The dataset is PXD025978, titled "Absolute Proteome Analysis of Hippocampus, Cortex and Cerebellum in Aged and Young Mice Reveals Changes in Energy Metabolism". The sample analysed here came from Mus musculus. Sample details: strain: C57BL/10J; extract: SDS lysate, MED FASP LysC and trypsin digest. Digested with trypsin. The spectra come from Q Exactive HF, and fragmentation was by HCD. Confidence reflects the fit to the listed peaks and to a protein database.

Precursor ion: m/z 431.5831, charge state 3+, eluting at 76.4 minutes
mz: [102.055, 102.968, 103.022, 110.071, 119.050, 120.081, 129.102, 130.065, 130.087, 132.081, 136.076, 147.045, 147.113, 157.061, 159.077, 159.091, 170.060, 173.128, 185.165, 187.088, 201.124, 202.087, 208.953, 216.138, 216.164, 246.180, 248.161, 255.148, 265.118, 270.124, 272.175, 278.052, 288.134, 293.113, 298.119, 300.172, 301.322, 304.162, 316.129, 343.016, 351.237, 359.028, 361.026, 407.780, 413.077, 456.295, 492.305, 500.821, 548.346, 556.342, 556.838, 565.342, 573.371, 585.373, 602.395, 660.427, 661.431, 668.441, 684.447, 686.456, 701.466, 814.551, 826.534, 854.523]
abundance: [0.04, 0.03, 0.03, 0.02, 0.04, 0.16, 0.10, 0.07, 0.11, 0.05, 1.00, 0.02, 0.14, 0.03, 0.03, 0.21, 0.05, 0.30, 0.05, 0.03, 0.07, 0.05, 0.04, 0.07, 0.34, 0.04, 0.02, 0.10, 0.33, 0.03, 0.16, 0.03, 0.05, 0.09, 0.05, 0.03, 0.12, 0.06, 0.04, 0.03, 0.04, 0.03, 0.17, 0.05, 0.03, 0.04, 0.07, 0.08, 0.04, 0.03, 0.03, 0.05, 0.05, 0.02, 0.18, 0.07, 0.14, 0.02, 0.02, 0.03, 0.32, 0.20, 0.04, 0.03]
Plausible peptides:
  YEWLVSRIVK (prob. 99%)
Theoretical neutral mass: 1291.7289 Da; Error: -1.1 ppm; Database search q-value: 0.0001; Residues the ladder does not order: S6-I8
Assigned peaks:
ion	m/z
Imm-E	102.055
y1-H2O	129.102
y1-NH3	130.087
Imm-Y	136.076
y1	147.113
Imm-W	159.091
y2	246.180
a2	265.118
int WL-CO	272.175
int EW-CO	288.134
b2	293.113
int EW-H2O	298.119
int WL	300.172
int EW	316.129
y6++	351.237
y7++	407.780
int LVSR	456.295
y8-NH3++	492.305
y8++	500.821
y9-H2O++	556.342
y9++	565.342
y5-NH3	585.373
y5	602.395
y6-NH3	684.447
y6	701.466
y7	814.551